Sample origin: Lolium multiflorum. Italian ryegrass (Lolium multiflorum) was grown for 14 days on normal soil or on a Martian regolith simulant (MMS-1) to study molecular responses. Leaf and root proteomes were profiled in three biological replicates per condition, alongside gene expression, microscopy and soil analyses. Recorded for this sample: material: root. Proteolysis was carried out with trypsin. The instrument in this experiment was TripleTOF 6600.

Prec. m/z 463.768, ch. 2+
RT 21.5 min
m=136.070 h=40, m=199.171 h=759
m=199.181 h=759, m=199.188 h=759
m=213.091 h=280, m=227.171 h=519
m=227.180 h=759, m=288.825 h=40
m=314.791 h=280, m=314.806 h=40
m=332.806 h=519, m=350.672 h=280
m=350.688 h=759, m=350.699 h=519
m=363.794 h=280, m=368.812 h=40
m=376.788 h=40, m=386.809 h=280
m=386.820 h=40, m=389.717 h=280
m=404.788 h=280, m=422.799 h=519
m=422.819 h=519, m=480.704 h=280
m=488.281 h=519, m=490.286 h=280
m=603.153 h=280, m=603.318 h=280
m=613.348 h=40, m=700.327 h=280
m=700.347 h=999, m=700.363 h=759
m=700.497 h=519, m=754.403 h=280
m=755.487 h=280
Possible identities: {"LLPDDVVR": "more likely than not, 65%", "ILPDGVNAK": "less likely, 10%"}
The fragments do not clearly separate these candidates.
Observed mass: 925.521 Da
Annotation under the best match: a2 (199.181), b2 (227.171), y6(2+) (350.688), y4 (488.281), y5 (603.318), y6 (700.363)